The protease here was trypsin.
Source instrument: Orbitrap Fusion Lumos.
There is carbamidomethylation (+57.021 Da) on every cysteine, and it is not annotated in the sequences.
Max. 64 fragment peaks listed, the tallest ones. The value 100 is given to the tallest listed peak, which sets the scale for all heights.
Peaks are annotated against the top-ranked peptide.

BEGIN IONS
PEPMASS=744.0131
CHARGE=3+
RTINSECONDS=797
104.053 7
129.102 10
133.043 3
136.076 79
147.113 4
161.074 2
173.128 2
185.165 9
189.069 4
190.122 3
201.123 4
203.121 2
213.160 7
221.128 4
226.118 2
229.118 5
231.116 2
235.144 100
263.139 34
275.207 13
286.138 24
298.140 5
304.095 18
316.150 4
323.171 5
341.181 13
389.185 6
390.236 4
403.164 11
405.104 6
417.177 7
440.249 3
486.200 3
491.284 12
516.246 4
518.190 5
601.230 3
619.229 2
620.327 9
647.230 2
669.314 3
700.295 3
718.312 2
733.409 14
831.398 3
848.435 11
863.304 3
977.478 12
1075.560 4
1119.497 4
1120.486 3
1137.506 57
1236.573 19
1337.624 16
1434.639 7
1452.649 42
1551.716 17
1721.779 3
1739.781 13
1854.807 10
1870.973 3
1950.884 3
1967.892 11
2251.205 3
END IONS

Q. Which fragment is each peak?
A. 147.113 (y1 +K); 275.207 (y2 +K); 390.236 (y3 +D); 491.284 (y4 +T); 620.327 (y5 +E); 733.409 (y6 +L); 848.435 (y7 +D); 977.478 (y8 +E); 1137.506 (y9 +C); 1236.573 (y10 +V); 1337.624 (y11 +T); 669.314 (y11^2+); 1452.649 (y12 +D); 1551.716 (y13 +V); 1854.807 (y16 +DGM); 1967.892 (y17 +L); 263.139 (b2 +YV); 129.102 (y1-H2O); 1119.497 (y9-H2O); 1120.486 (y9-NH3); 1434.639 (y12-H2O); 718.312 (y12-NH3^2+); 1721.779 (y15-H2O); 235.144 (a2); 161.074 (GM-CO internal); 173.128 (TV-CO internal); 185.165 (VL-CO internal); 189.069 (GM internal); 201.123 (TV internal); 203.121 (MV-CO internal); 213.160 (VL internal); 229.118 (LD internal); 231.116 (MV internal); 286.138 (LDG internal); 298.140 (VDT-H2O internal); 304.095 (DGM internal); 316.150 (VDT internal); 403.164 (DGMV internal); 405.104 (CED internal); 417.177 (LDGM internal); 518.190 (CEDL internal); 104.053 (Imm-M); 133.043 (Imm-C(cam)); 136.076 (Imm-Y)

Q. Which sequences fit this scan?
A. YVLDGMVDTVCEDLETDKK, probability 99%

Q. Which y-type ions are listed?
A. y1, y2, y3, y4, y5, y6, y7, y8, y9, y10, y11, y12, y13, y16 and y17.

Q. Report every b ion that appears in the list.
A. b2.